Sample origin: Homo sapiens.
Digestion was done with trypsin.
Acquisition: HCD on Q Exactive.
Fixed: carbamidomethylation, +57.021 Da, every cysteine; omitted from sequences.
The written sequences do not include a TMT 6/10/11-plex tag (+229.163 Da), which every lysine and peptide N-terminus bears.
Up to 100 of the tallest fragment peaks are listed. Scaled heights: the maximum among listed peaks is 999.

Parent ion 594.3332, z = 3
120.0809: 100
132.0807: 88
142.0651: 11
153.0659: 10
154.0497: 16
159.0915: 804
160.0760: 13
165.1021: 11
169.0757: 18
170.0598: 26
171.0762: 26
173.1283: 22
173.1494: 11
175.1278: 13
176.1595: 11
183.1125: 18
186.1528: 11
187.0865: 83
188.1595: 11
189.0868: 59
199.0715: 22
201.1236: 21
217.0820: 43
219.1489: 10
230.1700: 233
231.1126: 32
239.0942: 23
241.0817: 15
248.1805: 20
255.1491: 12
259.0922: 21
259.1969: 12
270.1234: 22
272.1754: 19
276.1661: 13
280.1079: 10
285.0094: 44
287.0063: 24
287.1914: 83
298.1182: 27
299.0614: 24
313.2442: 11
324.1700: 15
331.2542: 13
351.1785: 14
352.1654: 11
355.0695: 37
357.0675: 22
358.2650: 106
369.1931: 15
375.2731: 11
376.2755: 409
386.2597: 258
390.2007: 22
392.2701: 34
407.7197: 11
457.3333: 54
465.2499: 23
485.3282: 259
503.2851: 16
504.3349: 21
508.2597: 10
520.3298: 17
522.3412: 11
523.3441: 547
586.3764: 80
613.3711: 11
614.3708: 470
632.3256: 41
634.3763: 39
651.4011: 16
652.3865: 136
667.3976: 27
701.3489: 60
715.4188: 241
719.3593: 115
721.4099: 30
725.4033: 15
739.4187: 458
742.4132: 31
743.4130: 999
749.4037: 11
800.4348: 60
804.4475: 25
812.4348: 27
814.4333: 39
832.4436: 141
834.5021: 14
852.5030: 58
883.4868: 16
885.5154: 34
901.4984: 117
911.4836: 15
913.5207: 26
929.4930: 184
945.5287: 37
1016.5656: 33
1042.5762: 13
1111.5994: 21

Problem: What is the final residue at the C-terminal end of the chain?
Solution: K, that is, lysine.

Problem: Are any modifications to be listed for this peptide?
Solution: None.

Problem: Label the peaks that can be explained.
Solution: 376.2755 = y1; 523.3441 = y2; 652.3865 = y3; 739.4187 = y4; 852.5030 = y5; 287.1914 = b1; 386.2597 = b2; 485.3282 = b3; 614.3708 = b4; 743.4130 = b5; 929.4930 = b6; 1042.5762 = b7; 634.3763 = y3-H2O; 721.4099 = y4-H2O; 725.4033 = b5-H2O; 911.4836 = b6-H2O; 1111.5994 = b8-H2O; 259.1969 = a1; 358.2650 = a2; 457.3333 = a3; 586.3764 = a4; 715.4188 = a5; 901.4984 = a6; 173.1283 = int. LS-CO; 183.1125 = int. LS-H2O; 189.0868 = int. SE-CO; 199.0715 = int. SE-H2O; 201.1236 = int. LS; 217.0820 = int. SE; 241.0817 = int. EE-H2O; 259.0922 = int. EE; 120.0809 = imm F; 159.0915 = imm W; 230.1700 = cleaved tag

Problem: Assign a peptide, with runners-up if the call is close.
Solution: GVVEEWLSEFK [99%]

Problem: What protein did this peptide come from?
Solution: Hyccin (HYCC1, Q9BYI3), residues 7 to 17.

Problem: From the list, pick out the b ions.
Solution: b1, b2, b3, b4, b5, b6 and b7.